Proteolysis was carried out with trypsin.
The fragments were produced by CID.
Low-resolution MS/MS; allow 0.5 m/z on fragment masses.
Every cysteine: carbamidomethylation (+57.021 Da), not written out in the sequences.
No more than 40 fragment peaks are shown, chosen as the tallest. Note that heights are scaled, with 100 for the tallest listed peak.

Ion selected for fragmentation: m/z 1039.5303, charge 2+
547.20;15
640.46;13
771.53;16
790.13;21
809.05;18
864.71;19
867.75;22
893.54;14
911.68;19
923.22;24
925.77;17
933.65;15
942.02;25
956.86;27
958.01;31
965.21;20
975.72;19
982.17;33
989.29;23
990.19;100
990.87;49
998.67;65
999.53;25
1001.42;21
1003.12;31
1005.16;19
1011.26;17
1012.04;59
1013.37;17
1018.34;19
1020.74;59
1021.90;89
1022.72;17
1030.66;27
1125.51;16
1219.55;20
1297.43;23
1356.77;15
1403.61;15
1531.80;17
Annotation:
1403.61: y13
1531.80: y14 +K
547.20: b5
1219.55: b11
Match: FSAQIKDEEGNPAFAIVNK (prob. 90%)
Error: -0.9 ppm | Intensity explained: 6% | Bonds covered: 3 of 18 | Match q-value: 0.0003